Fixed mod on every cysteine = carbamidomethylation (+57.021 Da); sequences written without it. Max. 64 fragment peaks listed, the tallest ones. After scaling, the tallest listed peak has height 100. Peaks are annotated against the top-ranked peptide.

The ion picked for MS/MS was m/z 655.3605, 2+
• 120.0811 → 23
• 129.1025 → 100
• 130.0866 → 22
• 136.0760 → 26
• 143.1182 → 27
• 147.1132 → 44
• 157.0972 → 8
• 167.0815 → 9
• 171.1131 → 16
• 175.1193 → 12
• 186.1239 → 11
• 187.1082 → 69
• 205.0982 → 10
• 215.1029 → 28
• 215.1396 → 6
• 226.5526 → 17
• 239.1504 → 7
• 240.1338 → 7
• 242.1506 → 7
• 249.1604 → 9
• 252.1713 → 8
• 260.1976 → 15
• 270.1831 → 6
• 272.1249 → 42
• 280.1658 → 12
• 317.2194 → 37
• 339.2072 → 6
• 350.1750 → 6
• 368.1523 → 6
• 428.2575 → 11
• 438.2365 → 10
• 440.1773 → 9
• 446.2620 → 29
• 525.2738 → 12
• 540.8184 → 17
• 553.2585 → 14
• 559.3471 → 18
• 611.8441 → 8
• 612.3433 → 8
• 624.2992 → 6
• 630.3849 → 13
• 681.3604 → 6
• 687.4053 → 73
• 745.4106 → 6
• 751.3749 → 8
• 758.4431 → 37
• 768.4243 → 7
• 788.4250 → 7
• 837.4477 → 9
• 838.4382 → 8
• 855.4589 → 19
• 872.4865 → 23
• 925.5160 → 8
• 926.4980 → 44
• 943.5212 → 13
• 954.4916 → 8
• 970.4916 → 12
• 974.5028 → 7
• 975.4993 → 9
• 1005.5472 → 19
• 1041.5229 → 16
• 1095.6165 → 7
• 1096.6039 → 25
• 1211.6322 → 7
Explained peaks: no ion series assigned
Likeliest peptide: no peptide assigned
Precursor neutral mass: 1308.706 Da

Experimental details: Sample origin: Fervidobacterium pennivorans DSM 9078. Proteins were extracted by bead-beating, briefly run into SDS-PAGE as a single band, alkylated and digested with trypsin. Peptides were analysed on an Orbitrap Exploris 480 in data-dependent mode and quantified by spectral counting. Sample details: strain: DSM 9078; genome: CP003260. The proteins underwent trypsin digestion. Recorded on Orbitrap Exploris 480.